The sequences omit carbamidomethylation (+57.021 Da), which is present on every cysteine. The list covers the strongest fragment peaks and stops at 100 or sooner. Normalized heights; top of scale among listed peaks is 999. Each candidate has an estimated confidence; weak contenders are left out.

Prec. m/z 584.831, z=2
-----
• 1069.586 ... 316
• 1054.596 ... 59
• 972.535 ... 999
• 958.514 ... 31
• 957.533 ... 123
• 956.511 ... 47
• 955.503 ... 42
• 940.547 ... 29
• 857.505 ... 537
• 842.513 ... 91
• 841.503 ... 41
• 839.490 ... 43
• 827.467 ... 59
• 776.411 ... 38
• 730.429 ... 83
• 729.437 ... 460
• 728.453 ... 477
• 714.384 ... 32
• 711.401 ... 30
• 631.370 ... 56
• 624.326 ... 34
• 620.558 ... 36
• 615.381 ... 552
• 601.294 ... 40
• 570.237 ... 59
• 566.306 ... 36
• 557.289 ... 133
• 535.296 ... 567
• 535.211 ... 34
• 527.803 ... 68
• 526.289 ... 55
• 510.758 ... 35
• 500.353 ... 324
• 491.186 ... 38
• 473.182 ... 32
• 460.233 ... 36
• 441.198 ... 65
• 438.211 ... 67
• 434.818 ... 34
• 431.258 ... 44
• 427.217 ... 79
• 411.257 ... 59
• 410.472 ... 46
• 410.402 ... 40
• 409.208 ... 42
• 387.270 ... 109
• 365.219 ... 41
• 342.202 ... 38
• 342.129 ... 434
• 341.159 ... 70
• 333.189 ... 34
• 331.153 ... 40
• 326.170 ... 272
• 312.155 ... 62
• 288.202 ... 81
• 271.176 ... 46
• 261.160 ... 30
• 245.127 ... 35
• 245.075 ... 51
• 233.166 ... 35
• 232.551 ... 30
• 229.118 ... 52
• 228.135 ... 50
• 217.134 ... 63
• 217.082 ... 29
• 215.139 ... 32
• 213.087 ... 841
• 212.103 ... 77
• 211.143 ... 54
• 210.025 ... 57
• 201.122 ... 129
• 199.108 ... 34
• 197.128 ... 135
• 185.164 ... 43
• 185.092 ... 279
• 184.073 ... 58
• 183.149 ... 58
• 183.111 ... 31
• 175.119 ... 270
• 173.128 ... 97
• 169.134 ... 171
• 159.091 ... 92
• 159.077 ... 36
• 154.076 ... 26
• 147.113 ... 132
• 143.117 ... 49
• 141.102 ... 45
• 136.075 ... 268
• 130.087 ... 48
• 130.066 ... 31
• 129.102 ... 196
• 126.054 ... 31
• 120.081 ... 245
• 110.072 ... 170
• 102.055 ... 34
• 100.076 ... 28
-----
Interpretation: VPDEIDLVLR
Confidence: almost certain, 99%
Modifications: none; Formula: C52H89N13O17; Calculated mass: 1167.6499 Da; Residues whose order the peaks leave open: none
Peak annotations: 102.055 [imm E] | 169.134 [a2] | 175.119 [y1] | 185.092 [int PD-CO] | 197.128 [b2] | 201.122 [int ID-CO] | 213.087 [int PD] | 217.082 [int DE-CO] | 229.118 [int ID] | 245.075 [int DE] | 271.176 [y2-NH3] | 288.202 [y2] | 312.155 [b3] | 342.129 [int PDE] | 342.202 [int IDL] | 387.270 [y3] | 441.198 [b4] | 500.353 [y4] | 526.289 [y9-H2O 2+] | 535.296 [y9 2+] | 570.237 [int PDEID] | 615.381 [y5] | 839.490 [y7-H2O] | 857.505 [y7] | 955.503 [y8-NH3] | 956.511 [y8-NH3 isotope] | 972.535 [y8] | 1069.586 [y9]

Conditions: The sample derives from Dreissena rostriformis bugensis. Sample details: material: digestive gland. Enzyme: trypsin. Instrument used: Q Exactive HF-X.